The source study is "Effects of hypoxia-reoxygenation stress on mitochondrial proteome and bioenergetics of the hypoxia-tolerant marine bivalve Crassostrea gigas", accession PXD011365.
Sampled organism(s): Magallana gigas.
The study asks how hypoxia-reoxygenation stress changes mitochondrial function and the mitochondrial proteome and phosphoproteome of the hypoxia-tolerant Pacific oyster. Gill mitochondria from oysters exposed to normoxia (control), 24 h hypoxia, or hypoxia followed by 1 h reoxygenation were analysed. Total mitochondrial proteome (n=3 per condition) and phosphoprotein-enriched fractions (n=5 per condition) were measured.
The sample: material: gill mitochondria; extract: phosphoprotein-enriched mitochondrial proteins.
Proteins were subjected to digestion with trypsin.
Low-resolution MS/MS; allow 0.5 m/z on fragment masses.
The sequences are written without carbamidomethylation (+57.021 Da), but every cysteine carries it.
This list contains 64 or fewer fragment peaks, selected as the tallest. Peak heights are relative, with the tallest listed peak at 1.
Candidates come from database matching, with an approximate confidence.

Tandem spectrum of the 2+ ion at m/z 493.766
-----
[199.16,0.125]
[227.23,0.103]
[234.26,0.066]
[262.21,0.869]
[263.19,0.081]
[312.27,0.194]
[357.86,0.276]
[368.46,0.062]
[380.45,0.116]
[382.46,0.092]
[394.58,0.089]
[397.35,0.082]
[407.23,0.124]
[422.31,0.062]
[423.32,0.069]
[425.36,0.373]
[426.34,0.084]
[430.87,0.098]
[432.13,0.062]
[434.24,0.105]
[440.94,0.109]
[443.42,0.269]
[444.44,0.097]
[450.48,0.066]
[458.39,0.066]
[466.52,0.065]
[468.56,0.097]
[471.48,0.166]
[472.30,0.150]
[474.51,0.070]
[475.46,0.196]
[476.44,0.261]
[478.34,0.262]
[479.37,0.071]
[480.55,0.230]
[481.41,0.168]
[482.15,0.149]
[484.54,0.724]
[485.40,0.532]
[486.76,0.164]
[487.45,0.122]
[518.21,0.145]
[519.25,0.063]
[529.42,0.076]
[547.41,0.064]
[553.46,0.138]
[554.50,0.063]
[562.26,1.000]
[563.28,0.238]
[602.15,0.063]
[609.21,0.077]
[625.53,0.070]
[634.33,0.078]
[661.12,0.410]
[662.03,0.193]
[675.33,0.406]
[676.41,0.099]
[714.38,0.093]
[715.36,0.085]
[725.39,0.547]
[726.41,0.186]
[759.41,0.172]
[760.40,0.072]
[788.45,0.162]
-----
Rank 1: TPLLAGGDSR (99%)
Elemental formula: C41H71N13O15
Matched intensity: 52%
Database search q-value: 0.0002
Precursor neutral mass: 985.517 Da
Residues whose order the peaks leave open: A5-G6, G7-D8, S9-R10
Explained peaks:
-----
[199.16,0.125] [b2+]
[227.23,0.103] [none]
[234.26,0.066] [none]
[262.21,0.869] [y2+]
[263.19,0.081] [none]
[312.27,0.194] [b3+]
[357.86,0.276] [none]
[368.46,0.062] [none]
[380.45,0.116] [none]
[382.46,0.092] [none]
[394.58,0.089] [none]
[397.35,0.082] [a4+]
[407.23,0.124] [b4-H2O+]
[422.31,0.062] [none]
[423.32,0.069] [none]
[425.36,0.373] [b4+]
[426.34,0.084] [b4+ isotope]
[430.87,0.098] [none]
[432.13,0.062] [none]
[434.24,0.105] [y4+]
[440.94,0.109] [none]
[443.42,0.269] [y9++]
[444.44,0.097] [none]
[450.48,0.066] [none]
[458.39,0.066] [none]
[466.52,0.065] [none]
[468.56,0.097] [none]
[471.48,0.166] [none]
[472.30,0.150] [none]
[474.51,0.070] [none]
[475.46,0.196] [none]
[476.44,0.261] [none]
[478.34,0.262] [b5-H2O+]
[479.37,0.071] [b5-H2O+ isotope]
[480.55,0.230] [none]
[481.41,0.168] [none]
[482.15,0.149] [none]
[484.54,0.724] [p-H2O++]
[485.40,0.532] [none]
[486.76,0.164] [none]
[487.45,0.122] [none]
[518.21,0.145] [none]
[519.25,0.063] [none]
[529.42,0.076] [none]
[547.41,0.064] [none]
[553.46,0.138] [b6+]
[554.50,0.063] [b6+ isotope]
[562.26,1.000] [y6+]
[563.28,0.238] [y6+ isotope]
[602.15,0.063] [none]
[609.21,0.077] [none]
[625.53,0.070] [none]
[634.33,0.078] [none]
[661.12,0.410] [none]
[662.03,0.193] [none]
[675.33,0.406] [y7+]
[676.41,0.099] [y7+ isotope]
[714.38,0.093] [none]
[715.36,0.085] [none]
[725.39,0.547] [b8+]
[726.41,0.186] [b8+ isotope]
[759.41,0.172] [none]
[760.40,0.072] [none]
[788.45,0.162] [y8+]
-----